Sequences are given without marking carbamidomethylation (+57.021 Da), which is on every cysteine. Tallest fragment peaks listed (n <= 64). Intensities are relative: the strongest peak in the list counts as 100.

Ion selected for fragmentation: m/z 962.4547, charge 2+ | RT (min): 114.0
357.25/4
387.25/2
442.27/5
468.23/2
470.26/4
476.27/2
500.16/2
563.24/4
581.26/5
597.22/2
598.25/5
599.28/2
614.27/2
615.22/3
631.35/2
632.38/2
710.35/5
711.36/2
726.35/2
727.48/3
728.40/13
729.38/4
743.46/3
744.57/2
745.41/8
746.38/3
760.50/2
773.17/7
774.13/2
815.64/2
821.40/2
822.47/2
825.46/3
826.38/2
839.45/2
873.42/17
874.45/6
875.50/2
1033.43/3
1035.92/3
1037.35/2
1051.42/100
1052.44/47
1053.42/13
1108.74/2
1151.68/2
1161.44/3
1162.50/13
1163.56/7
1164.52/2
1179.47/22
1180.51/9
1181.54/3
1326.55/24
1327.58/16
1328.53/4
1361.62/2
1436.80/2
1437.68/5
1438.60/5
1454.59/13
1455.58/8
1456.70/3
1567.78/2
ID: IENIQFQPEDFSEAEK
Estimated confidence: high
Next best: none
Modifications: none | Calculated mass: 1922.8898 Da | Precursor error: +2.6 ppm | Matched intensity: 82% | Protein match: Flagellar M-ring protein (B9G79_02450, A0A1Z3N4V0) | Taxon: Bdellovibrio bacteriovorus | Measured neutral mass: 1922.895 Da
Assignments:
b3+ 357.25
a4+ 442.27
b4+ 470.26
y4+ 476.27
y5+ 563.24
b5-NH3+ 581.26
b5+ 598.25
b5+ isotope 599.28
y6+ 710.35
y6+ isotope 711.36
b6-H2O+ 727.48
b6-NH3+ 728.40
b6-NH3+ isotope 729.38
b6+ 745.41
b6+ isotope 746.38
y7+ 825.46
y7+ isotope 826.38
b7+ 873.42
b7+ isotope 874.45
y9-H2O+ 1033.43
y9+ 1051.42
y9+ isotope 1052.44
y10-H2O+ 1161.44
y10-NH3+ 1162.50
y10-NH3+ isotope 1163.56
y10+ 1179.47
y10+ isotope 1180.51
y11+ 1326.55
y11+ isotope 1327.58
b11+ 1361.62
y12-NH3+ 1437.68
y12-NH3+ isotope 1438.60
y12+ 1454.59
y12+ isotope 1455.58

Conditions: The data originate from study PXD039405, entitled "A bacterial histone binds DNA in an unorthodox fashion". Proteins were cut into peptides with trypsin. Fragmentation type: CID. The fragment scans are low resolution (about ±0.5 m/z).